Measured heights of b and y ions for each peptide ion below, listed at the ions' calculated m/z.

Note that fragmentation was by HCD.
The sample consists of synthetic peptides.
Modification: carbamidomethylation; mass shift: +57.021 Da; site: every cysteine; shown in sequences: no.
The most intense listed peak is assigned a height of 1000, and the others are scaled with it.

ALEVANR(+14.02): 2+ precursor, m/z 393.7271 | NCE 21
185.128, 440 (b2)
189.135, 20 (y1)
301.666, 30 (y5++)
303.178, 70 (y2)
314.171, 130 (b3)
358.208, 70 (y6++)
374.215, 280 (y3)
413.239, 30 (b4)
473.283, 380 (y4)
602.326, 1000 (y5)
715.410, 10 (y6)

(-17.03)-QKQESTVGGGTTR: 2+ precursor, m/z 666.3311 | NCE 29
175.119, 110 (y1)
240.134, 250 (b2)
276.167, 80 (y2)
368.193, 180 (b3)
377.214, 30 (y3)
434.236, 50 (y4)
491.257, 160 (y5)
497.235, 230 (b4)
546.768, 40 (y11++)
548.279, 1000 (y6)
584.267, 140 (b5)
647.347, 480 (y7)
685.315, 60 (b6)
748.395, 490 (y8)
784.384, 90 (b7)
835.427, 580 (y9)
964.469, 360 (y10)
1092.528, 150 (y11)

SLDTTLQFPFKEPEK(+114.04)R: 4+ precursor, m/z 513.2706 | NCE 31
175.119, 30 (y1)
201.123, 230 (b2)
316.150, 50 (b3)
322.180, 60 (y4++)
382.208, 200 (y8+++)
417.198, 30 (b4)
417.257, 90 (y2)
450.749, 110 (y6++)
518.246, 60 (b5)
524.283, 130 (y7++)
545.295, 20 (y12+++)
546.299, 30 (y3)
572.809, 1000 (y8++)
631.330, 70 (b6)
643.352, 370 (y4)
646.343, 470 (y9++)
710.373, 160 (y10++)
759.388, 40 (b7)
766.915, 160 (y11++)
772.395, 180 (y5)
817.438, 240 (y12++)
867.962, 10 (y13++)
900.490, 110 (y6)
1047.558, 40 (y7)
1144.611, 50 (y8)

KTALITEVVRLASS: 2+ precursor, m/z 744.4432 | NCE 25
193.082, 70 (y2)
230.150, 170 (b2)
264.119, 20 (y3)
301.187, 90 (b3)
377.203, 30 (y4)
414.271, 250 (b4)
527.355, 520 (b5)
533.304, 240 (y5)
556.345, 140 (b10++)
612.887, 200 (b11++)
628.403, 110 (b6)
632.373, 190 (y6)
648.406, 930 (b12++)
691.922, 520 (b13++)
731.441, 220 (y7)
757.445, 130 (b7)
856.514, 100 (b8)
860.484, 260 (y8)
955.582, 100 (b9)
961.531, 1000 (y9)
1074.615, 510 (y10)
1111.683, 50 (b10)
1187.699, 160 (y11)
1258.737, 230 (y12)
1359.784, 220 (y13)

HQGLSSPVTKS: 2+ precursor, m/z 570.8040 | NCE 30
106.050, 130 (y1)
234.145, 470 (y2)
266.125, 870 (b2)
335.193, 450 (y3)
354.177, 120 (b7++)
436.230, 110 (b4)
454.235, 100 (b9++)
502.275, 70 (y10++)
523.262, 70 (b5)
531.314, 280 (y5)
610.294, 350 (b6)
618.346, 110 (y6)
705.378, 130 (y7)
806.416, 1000 (b8)
875.483, 940 (y9)
907.463, 570 (b9)
1003.542, 250 (y10)

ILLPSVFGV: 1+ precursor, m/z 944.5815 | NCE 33
118.086, 10 (y1)
175.108, 50 (y2)
227.175, 1000 (b2)
322.176, 330 (y3)
340.259, 170 (b3)
421.245, 80 (y4)
437.312, 30 (b4)
508.277, 20 (y5)
524.344, 20 (b5)
605.329, 490 (y6)
623.413, 30 (b6)
718.413, 80 (y7)

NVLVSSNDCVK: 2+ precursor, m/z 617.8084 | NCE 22
147.113, 50 (y1)
214.119, 1000 (b2)
246.181, 10 (y2)
327.203, 960 (b3)
406.212, 20 (y3)
426.271, 340 (b4)
454.711, 10 (y8++)
511.253, 190 (y9++)
513.303, 50 (b5)
521.239, 20 (y4)
560.787, 20 (y10++)
635.282, 60 (y5)
722.314, 160 (y6)
809.346, 1000 (y7)
908.414, 780 (y8)
1021.498, 870 (y9)
1088.504, 10 (b10)

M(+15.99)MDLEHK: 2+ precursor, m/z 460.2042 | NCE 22
147.113, 230 (y1)
279.083, 310 (b2)
284.172, 320 (y2)
394.110, 180 (b3)
413.214, 100 (y3)
507.194, 90 (b4)
526.298, 220 (y4)
636.237, 120 (b5)
641.325, 1000 (y5)
772.366, 100 (y6)
773.296, 160 (b6)

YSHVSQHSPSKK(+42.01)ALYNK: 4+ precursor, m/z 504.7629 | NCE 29
147.113, 430 (y1)
251.103, 130 (b2)
261.156, 200 (y2)
269.155, 20 (y4++)
364.213, 30 (y9+++)
388.162, 160 (b3)
389.727, 150 (y6++)
393.224, 20 (y10+++)
420.193, 270 (b7++)
424.219, 240 (y3)
438.910, 160 (y11+++)
453.774, 20 (y7++)
463.709, 430 (b8++)
470.237, 40 (b12+++)
487.230, 210 (b4)
493.916, 110 (b13+++)
497.290, 70 (y8++)
510.607, 100 (y13+++)
531.611, 40 (b14+++)
537.303, 250 (y4)
543.630, 210 (y14+++)
545.816, 1000 (y9++)
574.262, 30 (b5)
589.332, 780 (y10++)
608.340, 350 (y5)
618.327, 370 (y16+++)
619.799, 70 (b11++)
623.980, 20 (b16+++)
657.862, 90 (y11++)
702.321, 130 (b6)
765.407, 120 (y13++)
778.446, 110 (y6)
814.941, 80 (y14++)
839.379, 30 (b7)
926.411, 30 (b8)
1090.625, 40 (y9)

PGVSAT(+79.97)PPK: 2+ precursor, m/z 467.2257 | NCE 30
147.113, 170 (y1)
155.081, 470 (b2)
244.166, 210 (y2)
254.150, 190 (b3)
341.218, 1000 (y3)
412.219, 20 (b5)
593.269, 30 (y5)
680.302, 230 (y6)
779.370, 120 (y7)
836.391, 360 (y8)

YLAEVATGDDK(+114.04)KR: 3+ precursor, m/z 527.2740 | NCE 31
175.119, 30 (y1)
273.180, 10 (y3++)
277.155, 190 (b2)
303.214, 10 (y2)
330.693, 10 (y4++)
348.192, 30 (b3)
416.717, 30 (y6++)
467.241, 140 (y7++)
477.234, 10 (b4)
502.760, 280 (y8++)
545.352, 40 (y3)
552.294, 290 (y9++)
616.815, 180 (y10++)
652.334, 1000 (y11++)
660.379, 40 (y4)
708.876, 170 (y12++)
775.406, 30 (y5)
832.427, 170 (y6)
933.475, 180 (y7)
1004.512, 160 (y8)
1103.580, 40 (y9)

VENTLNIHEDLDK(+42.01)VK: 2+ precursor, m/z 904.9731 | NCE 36
147.113, 500 (y1)
229.118, 640 (b2)
246.181, 270 (y2)
343.161, 190 (b3)
416.287, 530 (y3)
444.209, 330 (b4)
513.267, 360 (y8++)
531.314, 120 (y4)
557.293, 140 (b5)
644.398, 560 (y5)
759.425, 400 (y6)
888.467, 470 (y7)
1025.526, 1000 (y8)
1050.521, 140 (b9)
1138.610, 200 (y9)
1252.653, 460 (y10)
1393.659, 130 (b12)